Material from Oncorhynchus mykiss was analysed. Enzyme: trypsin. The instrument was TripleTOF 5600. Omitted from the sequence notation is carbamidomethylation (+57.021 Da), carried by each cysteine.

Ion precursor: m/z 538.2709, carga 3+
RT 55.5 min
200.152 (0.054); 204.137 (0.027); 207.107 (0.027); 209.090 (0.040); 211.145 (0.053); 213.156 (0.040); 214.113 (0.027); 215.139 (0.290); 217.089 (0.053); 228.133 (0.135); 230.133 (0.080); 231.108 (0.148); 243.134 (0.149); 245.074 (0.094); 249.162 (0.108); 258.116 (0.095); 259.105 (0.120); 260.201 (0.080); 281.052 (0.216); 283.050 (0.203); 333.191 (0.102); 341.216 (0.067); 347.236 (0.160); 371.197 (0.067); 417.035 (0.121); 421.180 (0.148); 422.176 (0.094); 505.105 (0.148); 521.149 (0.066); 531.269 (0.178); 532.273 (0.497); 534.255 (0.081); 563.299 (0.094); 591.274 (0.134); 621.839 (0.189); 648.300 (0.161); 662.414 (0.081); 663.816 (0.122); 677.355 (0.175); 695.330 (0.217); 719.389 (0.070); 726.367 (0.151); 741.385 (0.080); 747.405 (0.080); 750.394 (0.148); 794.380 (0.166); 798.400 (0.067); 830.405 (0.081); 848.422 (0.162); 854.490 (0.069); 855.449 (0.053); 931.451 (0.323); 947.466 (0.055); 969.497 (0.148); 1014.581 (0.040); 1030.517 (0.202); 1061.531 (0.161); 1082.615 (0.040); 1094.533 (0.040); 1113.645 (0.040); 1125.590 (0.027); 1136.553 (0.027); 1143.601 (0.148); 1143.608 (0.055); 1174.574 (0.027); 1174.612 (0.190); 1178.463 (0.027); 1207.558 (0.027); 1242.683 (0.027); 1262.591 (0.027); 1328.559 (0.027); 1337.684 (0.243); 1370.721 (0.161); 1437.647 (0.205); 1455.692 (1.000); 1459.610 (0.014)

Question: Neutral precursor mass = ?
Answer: 1611.791 Da, calculated as (m/z − 1.00728) × 3.

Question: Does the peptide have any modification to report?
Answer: None.

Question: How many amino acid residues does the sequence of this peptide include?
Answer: Residues: 12.

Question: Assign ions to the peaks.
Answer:
y2 +WK: 333.191
y4 +EE: 591.274
y6 +EK: 848.422
y7 +V: 947.466
y8 +N: 1061.531
y8++: 531.269
y9 +I: 1174.612
y10 +Y: 1337.684
y6-H2O: 830.405
b2-NH3: 259.105
b3-H2O: 421.180
b3-NH3: 422.176
b10-H2O: 1262.591
parent-H2O+++: 532.273

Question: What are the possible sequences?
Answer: QFYINVEKEEWK
Reliability: confident, 99%

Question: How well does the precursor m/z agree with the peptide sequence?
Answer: Computed m/z 538.2717, giving -1.5 ppm error.

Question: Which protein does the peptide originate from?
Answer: RNA helicase (LOC110500376, A0A8C7NTU3), residues 273 to 284 (not unique: other genes encoding it, 5).

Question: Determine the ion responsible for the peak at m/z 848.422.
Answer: mz=848.422; ion=y6; description=the last 6 residues (EKEEWK), charge 1+

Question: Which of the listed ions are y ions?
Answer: y2, y4, y6, y7, y8, y9 and y10.